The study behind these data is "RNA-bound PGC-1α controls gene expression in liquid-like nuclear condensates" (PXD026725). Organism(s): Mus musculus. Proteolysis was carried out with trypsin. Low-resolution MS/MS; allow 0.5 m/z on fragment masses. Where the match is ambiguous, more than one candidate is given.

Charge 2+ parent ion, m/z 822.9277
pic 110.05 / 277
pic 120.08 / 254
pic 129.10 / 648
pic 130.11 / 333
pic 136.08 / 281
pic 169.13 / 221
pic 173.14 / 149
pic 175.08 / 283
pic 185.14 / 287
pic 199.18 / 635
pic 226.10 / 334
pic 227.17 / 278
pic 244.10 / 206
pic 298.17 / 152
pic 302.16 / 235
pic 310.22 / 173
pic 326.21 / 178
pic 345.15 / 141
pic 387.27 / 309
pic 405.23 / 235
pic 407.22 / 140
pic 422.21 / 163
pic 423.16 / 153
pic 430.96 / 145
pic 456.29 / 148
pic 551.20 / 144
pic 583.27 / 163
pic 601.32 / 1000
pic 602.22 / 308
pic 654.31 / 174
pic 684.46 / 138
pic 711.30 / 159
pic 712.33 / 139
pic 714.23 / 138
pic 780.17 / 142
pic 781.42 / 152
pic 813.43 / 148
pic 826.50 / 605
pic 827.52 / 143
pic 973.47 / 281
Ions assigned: {"601.32": "y5", "129.10": "y1-H2O", "199.18": "a2", "826.50": "y7", "602.22": "y5 isotope", "973.47": "y8", "227.17": "b2", "120.08": "immonium F", "405.23": "y3", "654.31": "b6-H2O", "310.22": "b3-H2O", "583.27": "y5-H2O", "711.30": "y6-H2O", "827.52": "y7 isotope"}
Peptide call: LLTTQDFPQPVEEK
ID confidence: 0.90
Alternatives: none
Modified residues: none
Explained intensity: 50%
Source protein: Ubiquinol-cytochrome c reductase complex assembly factor 1 (Uqcc1, Q9CWU6)
Taxon: Mus musculus
Precursor neutral mass: 1643.841 Da
Residues the ladder does not order: T3-D6, P8-Q9, P10-V11, E12-K14